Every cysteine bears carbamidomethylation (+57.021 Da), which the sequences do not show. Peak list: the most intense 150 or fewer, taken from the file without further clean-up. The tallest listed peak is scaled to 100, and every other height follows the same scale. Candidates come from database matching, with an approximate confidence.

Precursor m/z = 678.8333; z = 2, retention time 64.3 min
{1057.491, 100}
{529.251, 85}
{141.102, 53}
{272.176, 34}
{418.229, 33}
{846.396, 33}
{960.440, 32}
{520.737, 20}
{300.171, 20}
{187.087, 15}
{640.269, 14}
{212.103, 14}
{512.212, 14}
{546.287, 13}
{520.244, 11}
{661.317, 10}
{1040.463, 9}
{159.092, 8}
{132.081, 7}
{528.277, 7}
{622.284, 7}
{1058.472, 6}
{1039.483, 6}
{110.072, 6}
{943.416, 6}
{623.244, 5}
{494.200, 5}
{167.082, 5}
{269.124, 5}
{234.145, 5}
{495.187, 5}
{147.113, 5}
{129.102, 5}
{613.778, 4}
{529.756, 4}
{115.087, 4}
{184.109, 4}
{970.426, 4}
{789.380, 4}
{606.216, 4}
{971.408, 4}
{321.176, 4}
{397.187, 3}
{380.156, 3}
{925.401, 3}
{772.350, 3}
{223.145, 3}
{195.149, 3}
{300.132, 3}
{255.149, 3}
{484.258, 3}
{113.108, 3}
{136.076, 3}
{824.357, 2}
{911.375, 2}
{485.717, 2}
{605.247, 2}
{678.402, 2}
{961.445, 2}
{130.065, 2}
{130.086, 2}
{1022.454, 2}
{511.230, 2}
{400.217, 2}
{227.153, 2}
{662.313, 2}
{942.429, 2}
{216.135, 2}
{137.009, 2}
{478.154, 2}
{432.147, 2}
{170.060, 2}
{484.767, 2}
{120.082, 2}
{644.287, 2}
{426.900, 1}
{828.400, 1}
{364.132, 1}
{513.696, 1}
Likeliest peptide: LWPNGQDQPSSK
Conf.: very high
Chemical formula: C59H89N17O20
Matched intensity: 74%
Cleavages seen: 11 of 11
Measured neutral mass: 1355.652 Da
Order not shown by the fragments: none
Peak annotations: 147.113 y1, 234.145 y2, 321.176 y3, 418.229 y4, 546.287 y5, 661.317 y6, 789.380 y7, 846.396 y8, 960.440 y9, 1057.491 y10, 529.251 y10^2, 622.284 y11^2, 300.171 b2, 129.102 y1-H2O, 130.086 y1-NH3, 216.135 y2-H2O, 400.217 y4-H2O, 528.277 y5-H2O, 644.287 y6-NH3, 772.350 y7-NH3, 942.429 y9-H2O, 943.416 y9-NH3, 1039.483 y10-H2O, 1040.463 y10-NH3, 520.244 y10-H2O^2, 520.737 y10-NH3^2, 613.778 y11-NH3^2, 272.176 a2, 184.109 internal PN-CO, 212.103 internal PN, 269.124 internal PNG, 300.132 internal NGQ, 512.212 internal PNGQD, 640.269 internal PNGQDQ, 159.092 immonium W, 529.756 y10^2 isotope, 961.445 y9 isotope

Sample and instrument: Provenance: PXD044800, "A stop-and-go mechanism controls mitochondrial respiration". Source species: Saccharomyces cerevisiae. Sample conditions: material: mitochondria. Protease used: trypsin. Tandem mass spectra were obtained on Orbitrap Exploris 480.